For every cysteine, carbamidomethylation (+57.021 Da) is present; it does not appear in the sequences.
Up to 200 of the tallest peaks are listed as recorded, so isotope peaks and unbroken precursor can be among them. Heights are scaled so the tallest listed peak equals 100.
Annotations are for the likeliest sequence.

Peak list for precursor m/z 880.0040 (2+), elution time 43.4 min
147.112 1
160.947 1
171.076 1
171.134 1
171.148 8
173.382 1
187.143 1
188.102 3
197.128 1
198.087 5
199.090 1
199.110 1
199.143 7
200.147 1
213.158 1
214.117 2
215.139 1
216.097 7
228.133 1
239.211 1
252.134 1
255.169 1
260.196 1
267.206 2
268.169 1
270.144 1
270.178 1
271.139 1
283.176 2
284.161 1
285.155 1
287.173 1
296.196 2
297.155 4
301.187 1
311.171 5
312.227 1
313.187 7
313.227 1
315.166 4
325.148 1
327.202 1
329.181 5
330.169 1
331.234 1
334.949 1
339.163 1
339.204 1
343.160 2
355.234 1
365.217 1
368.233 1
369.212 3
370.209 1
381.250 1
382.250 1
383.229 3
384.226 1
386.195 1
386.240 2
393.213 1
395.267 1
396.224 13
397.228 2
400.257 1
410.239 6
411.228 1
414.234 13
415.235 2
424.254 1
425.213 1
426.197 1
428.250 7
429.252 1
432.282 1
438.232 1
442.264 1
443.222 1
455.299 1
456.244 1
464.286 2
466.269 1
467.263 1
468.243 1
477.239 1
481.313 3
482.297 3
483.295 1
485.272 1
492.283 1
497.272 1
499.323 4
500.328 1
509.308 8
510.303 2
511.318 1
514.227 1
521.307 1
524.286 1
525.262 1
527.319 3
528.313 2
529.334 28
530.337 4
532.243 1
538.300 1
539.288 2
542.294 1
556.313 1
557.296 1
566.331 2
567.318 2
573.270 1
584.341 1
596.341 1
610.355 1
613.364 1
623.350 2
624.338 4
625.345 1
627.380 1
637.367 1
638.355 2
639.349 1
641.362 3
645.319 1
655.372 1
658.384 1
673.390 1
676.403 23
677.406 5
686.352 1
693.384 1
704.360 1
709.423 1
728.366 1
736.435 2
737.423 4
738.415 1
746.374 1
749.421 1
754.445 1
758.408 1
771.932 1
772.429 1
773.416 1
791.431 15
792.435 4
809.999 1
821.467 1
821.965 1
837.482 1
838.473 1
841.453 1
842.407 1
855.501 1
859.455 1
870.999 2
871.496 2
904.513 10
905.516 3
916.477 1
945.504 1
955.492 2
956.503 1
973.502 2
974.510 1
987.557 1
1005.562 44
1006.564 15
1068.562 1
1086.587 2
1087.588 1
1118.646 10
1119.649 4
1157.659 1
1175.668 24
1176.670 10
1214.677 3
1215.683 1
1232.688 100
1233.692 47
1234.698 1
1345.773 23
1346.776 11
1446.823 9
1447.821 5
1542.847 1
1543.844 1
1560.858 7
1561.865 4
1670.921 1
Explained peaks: 147.112 is y1 +K | 260.196 is y2 +L | 331.234 is y3 +A | 432.282 is y4 +T | 529.334 is y5 +P | 676.403 is y6 +F | 791.431 is y7 +D | 904.513 is y8 +I | 1005.562 is y9 +T | 1118.646 is y10 +I | 1175.668 is y11 +G | 1232.688 is y12 +G | 1345.773 is y13 +L | 673.390 is y13^2 | 1446.823 is y14 +T | 1560.858 is y15 +N | 199.143 is b2 +VV | 313.187 is b3 +N | 414.234 is b4 +T | 527.319 is b5 +L | 584.341 is b6 +G | 641.362 is b7 +G | 754.445 is b8 +I | 855.501 is b9 +T | 773.416 is y7-H2O | 987.557 is y9-H2O | 1157.659 is y11-H2O | 1214.677 is y12-H2O | 1542.847 is y15-H2O | 1543.844 is y15-NH3 | 771.932 is y15-H2O^2 | 821.467 is y16-H2O^2 | 396.224 is b4-H2O | 509.308 is b5-H2O | 566.331 is b6-H2O | 567.318 is b6-NH3 | 623.350 is b7-H2O | 624.338 is b7-NH3 | 736.435 is b8-H2O | 737.423 is b8-NH3 | 837.482 is b9-H2O | 838.473 is b9-NH3 | 171.148 is a2 | 386.240 is a4 | 499.323 is a5 | 613.364 is a7 | 870.999 is prec-H2O^2 | 187.143 is int(TL-CO) | 188.102 is int(NT-CO) | 197.128 is int(TL-H2O) | 198.087 is int(NT-H2O) | 199.110 is int(PT) | 214.117 is int(VN) | 215.139 is int(TL) | 216.097 is int(NT) | 228.133 is int(LGG) | 252.134 is int(PTA-H2O) | 270.144 is int(PTA) | 297.155 is int(VNT-H2O) | 311.171 is int(NTL-H2O) | 315.166 is int(VNT) | 329.181 is int(NTL) | 330.169 is int(TID) | 383.229 is int(PTAL) | 428.250 is int(VNTL) | 199.090 is int(NT-H2O) isotope | 200.147 is b2 isotope | 397.228 is b4-H2O isotope | 415.235 is b4 isotope | 429.252 is int(VNTL) isotope | 500.328 is a5 isotope | 530.337 is y5 isotope | 625.345 is b7-NH3 isotope | 677.406 is y6 isotope | 772.429 is y15-H2O^2 isotope | 792.435 is y7 isotope | 821.965 is y16-H2O^2 isotope | 871.496 is prec-H2O^2 isotope | 905.516 is y8 isotope | 1006.564 is y9 isotope | 1119.649 is y10 isotope | 1176.670 is y11 isotope | 1215.683 is y12-H2O isotope | 1233.692 is y12 isotope | 1234.698 is y12 2nd isotope | 1346.776 is y13 isotope | 1447.821 is y14 isotope | 1561.865 is y15 isotope
Proposed peptides:
1. VVNTLGGITIDFPTALK (confidence 99%)
Modifications: none; Molecular formula: C81H135N19O24; Calculated monoisotopic mass: 1757.9927 Da; Precursor error: +0.4 ppm; Cleavages seen: 15 of 16; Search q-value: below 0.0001; Protein match: Putative transcriptional regulator YvhJ (yvhJ, A0A0D8FXJ1); Residues: 191-207; Protein's organism: Ferrimicrobium acidiphilum; Measured neutral mass: 1757.993 Da; Order not shown by the fragments: none

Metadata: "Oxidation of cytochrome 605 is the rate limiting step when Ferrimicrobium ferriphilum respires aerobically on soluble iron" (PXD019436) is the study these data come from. organism=Ferrimicrobium acidiphilum DSM 19497. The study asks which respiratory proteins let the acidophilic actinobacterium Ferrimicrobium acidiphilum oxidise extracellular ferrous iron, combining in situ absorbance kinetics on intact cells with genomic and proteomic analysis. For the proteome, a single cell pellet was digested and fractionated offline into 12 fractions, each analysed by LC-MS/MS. The sample: strain: DSM 19497; material: cells. The peptides come from proteins digested with trypsin. For these measurements the instrument was Orbitrap Fusion and fragmentation was done by HCD.